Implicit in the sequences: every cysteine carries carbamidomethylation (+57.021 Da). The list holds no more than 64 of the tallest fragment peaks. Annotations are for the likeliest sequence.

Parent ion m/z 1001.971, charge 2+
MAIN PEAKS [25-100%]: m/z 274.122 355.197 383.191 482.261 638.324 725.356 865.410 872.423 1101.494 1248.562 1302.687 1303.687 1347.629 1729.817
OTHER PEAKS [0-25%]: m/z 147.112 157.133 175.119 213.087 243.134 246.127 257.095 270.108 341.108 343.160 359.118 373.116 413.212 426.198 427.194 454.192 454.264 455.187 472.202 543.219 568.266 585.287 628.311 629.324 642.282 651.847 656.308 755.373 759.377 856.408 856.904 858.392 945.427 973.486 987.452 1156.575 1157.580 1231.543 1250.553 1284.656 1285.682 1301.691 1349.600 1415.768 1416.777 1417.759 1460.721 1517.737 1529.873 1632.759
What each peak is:
147.112: y1
413.212: y3
638.324: y5
725.356: y6
872.423: y7
987.452: y8
1101.494: y9
1248.562: y10
1347.629: y11
1460.721: y12
1517.737: y13
759.377: y13(2+)
1632.759: y14
1729.817: y15
865.410: y15(2+)
945.427: y16(2+)
274.122: b2
543.219: b5
656.308: b6
755.373: b7
1231.543: y10-NH3
856.408: y15-H2O(2+)
856.904: y15-NH3(2+)
246.127: a2
628.311: a6
213.087: int(PD)
270.108: int(PDG)
373.116: int(CPD)
383.191: int(PDGL)
482.261: int(PDGLV)
629.324: int(PDGLVF)
Match: LCPDGLVFNDFSPQHEK (0.99)
Chemical formula: C89H131N23O28S; Share of listed intensity explained: 61%; Bond coverage: 14 of 16; Observed mass: 2001.927 Da

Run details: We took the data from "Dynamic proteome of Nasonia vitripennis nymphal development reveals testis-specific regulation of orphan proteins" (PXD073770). The sample was taken from Nasonia vitripennis. Protein digestion was performed with trypsin. Data acquired on Q Exactive HF.